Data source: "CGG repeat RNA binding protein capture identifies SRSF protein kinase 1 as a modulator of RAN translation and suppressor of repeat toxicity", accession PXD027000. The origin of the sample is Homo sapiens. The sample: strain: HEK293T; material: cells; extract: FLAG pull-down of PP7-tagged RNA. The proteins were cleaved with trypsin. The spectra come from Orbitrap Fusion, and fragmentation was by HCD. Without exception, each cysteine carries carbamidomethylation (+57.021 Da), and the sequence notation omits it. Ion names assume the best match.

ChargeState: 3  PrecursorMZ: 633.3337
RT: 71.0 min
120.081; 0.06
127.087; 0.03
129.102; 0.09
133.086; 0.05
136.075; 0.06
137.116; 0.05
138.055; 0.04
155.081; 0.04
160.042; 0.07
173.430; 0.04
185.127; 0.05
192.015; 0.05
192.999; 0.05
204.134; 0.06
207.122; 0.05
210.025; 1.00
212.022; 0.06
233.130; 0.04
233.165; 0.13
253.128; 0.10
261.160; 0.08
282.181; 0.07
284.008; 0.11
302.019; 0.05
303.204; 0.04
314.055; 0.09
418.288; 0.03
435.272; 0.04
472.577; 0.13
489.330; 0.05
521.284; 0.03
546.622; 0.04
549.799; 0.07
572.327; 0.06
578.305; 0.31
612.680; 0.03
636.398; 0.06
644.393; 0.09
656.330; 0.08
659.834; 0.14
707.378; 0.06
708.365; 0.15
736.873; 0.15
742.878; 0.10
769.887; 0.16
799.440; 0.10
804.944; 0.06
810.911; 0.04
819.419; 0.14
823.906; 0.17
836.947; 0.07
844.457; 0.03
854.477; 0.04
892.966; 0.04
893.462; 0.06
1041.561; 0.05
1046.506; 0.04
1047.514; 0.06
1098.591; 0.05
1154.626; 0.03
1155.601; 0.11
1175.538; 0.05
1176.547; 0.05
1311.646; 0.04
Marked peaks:
| m/z | ion |
|---|---|
| 185.13 | y1+ +R(+10) |
| 435.27 | y3+ +HL |
| 572.33 | y4+ +H |
| 1046.51 | y8+ |
| 1175.54 | y9+ +E |
| 1311.65 | y10+ +K(+8) |
| 656.33 | y10++ |
| 769.89 | y13++ +GGI |
| 819.42 | y14++ +V |
| 546.62 | y14+++ |
| 892.97 | y15++ +F |
| 261.16 | b2+ +IF |
| 810.91 | y14-NH3++ |
| 233.17 | a2+ |
| 120.08 | imm(F) |
| 893.46 | y15++ iso1 |
| 1047.51 | y8+ iso1 |
| 1176.55 | y9+ iso1 |
Top candidate: IFVGGIK(+8)EDTEEHHLR(+10)
How sure: 75%
Competing matches: LFVGGIK(+8)EDTEEHHLR(+10), probability 25%
Measured neutral mass: 1896.979 Da